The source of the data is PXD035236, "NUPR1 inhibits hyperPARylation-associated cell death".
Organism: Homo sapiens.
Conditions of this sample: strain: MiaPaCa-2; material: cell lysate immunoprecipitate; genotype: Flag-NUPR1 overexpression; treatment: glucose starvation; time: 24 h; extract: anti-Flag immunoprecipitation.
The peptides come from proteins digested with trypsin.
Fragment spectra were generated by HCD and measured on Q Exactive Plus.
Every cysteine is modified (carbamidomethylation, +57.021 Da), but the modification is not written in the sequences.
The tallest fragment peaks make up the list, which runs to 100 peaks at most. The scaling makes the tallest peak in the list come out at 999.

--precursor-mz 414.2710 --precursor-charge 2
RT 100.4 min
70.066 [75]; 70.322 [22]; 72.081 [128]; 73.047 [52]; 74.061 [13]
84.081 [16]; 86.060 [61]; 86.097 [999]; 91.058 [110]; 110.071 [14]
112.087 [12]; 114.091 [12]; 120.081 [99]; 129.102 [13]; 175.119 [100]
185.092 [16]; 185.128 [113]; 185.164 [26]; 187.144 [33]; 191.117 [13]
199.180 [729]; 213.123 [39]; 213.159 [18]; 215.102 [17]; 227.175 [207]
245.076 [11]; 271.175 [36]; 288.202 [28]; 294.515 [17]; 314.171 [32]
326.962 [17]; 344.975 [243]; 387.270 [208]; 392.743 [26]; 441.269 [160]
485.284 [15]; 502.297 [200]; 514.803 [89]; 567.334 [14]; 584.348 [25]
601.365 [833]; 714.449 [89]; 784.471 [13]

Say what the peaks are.
175.12: y1+
288.20: y2+
387.27: y3+
502.30: y4+
601.37: y5+
714.45: y6+
227.18: b2+
441.27: b4+
271.18: y2-NH3+
199.18: a2+
185.16: internal-IV-CO
213.16: internal-IV
215.10: internal-VD
314.17: internal-VDV
72.08: imm V
86.10: imm L/I
112.09: imm R-NH3

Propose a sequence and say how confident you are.
LIVDVIR - confident, 99%

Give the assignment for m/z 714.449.
The annotation at m/z 714.449 is y6+, which stands for the last 6 residues (IVDVIR), charge 1+.